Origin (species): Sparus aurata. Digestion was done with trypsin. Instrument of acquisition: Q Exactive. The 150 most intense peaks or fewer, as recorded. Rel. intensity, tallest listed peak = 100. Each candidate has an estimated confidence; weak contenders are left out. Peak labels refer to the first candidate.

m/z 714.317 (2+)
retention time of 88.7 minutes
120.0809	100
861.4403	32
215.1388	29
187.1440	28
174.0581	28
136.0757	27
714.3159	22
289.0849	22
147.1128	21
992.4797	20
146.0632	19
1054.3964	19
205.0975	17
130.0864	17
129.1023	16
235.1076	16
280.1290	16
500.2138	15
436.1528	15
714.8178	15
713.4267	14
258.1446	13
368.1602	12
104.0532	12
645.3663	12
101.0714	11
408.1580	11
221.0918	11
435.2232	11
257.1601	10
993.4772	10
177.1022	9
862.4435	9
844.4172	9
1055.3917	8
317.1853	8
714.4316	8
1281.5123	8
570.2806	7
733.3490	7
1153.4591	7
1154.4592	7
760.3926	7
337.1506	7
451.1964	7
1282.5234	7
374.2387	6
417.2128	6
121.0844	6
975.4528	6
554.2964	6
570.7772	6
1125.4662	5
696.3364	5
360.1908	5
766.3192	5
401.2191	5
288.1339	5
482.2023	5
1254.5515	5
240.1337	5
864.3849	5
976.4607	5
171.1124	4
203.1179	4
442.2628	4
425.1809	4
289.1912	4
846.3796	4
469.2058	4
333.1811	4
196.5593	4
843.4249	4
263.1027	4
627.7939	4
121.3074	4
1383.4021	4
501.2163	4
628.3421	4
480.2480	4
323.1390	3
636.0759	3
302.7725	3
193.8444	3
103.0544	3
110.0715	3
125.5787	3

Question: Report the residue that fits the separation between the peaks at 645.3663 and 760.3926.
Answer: The gap amounts to 115.0263; the matching residue is aspartate (D) at residue mass 115.0269.

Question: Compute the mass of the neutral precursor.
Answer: Taking the proton mass 1.00728 off the m/z and then multiplying by 2 gives 1426.619 Da.

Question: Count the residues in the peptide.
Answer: Number of residues: 11.

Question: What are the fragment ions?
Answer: 147.1128 y1, 374.2387 y3, 645.3663 y5, 760.3926 y6, 861.4403 y7, 992.4797 y8, 570.2806 y9++, 627.7939 y10++, 174.0581 b1, 289.0849 b2, 436.1528 b3, 1054.3964 b8, 1153.4591 b9, 1281.5123 b10, 129.1023 y1-H2O, 130.0864 y1-NH3, 257.1601 y2-H2O, 258.1446 y2-NH3, 628.3421 y5-NH3, 843.4249 y7-H2O, 844.4172 y7-NH3, 975.4528 y8-NH3, 146.0632 a1, 408.1580 a3, 1125.4662 a9, 714.3159 precursor++, 235.1076 int DF-CO, 263.1027 int DF, 101.0714 imm(Q), 104.0532 imm(M), 120.0809 imm(F), 121.0844 imm(F) 13C, 570.7772 y9++ 13C, 714.8178 precursor++ 13C, 862.4435 y7 13C, 976.4607 y8-NH3 13C, 993.4772 y8 13C, 1055.3917 b8 13C, 1154.4592 b9 13C, 1282.5234 b10 13C

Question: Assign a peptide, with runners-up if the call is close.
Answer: [Acetyl]-MDFMTDRDVQK, 99%

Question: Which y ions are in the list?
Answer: y1, y3, y5, y6, y7, y8, y9 and y10.

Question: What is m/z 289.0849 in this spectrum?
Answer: The ion b2 accounts for m/z 289.0849: the first 2 residues (MD), charge 1+.

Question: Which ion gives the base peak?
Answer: m/z 120.0809 corresponds to imm(F), i.e. the immonium ion of phenylalanine.

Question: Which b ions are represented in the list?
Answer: b1, b2, b3, b8, b9 and b10.